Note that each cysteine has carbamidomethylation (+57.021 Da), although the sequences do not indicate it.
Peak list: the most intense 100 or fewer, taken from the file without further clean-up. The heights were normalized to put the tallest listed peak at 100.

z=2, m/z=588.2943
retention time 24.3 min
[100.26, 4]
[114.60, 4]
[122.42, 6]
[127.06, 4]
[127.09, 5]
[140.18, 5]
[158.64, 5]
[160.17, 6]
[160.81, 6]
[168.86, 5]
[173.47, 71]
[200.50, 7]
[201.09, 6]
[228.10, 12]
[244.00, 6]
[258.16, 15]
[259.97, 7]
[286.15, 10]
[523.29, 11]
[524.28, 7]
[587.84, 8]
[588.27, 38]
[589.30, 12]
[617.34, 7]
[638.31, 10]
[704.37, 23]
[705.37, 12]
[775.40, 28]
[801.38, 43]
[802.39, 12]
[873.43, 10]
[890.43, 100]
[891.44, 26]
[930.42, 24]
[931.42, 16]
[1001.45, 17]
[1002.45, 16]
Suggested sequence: VWDASTNAGVR (confidence 0.99)
Modifications: none | Chemical formula: C50H78N16O17 | Calculated monoisotopic mass: 1174.5731 Da | Mass error: +0.8 ppm | Cleavages seen: 4 of 10 | Organism: Schizosaccharomyces japonicus | Measured neutral mass: 1174.574 Da | Residues whose order the peaks leave open: V1-W2, T6-R11
Labelled peaks:
a2+ 258.16
b2+ 286.15
y6+ 617.34
y7+ 704.37
y7+ M+1 705.37
y8+ 775.40
y9+ 890.43
y9+ M+1 891.44
Likely co-fragmented peptide: SSAEYDASFAK [z=2] - y5+ 523.29, y6+ 638.31, y7+ 801.38, y8+ 930.42, y9+ 1001.45

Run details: The sample was prepared from Schizosaccharomyces japonicus. Recorded for this sample: material: vegetative cells; genotype: Pab2-TurboID fusion; treatment: bait: Pab2-TurboID proximity labeling; extract: streptavidin enrichment of biotinylated proteins. The digestion used trypsin. Acquired on Orbitrap Fusion with HCD.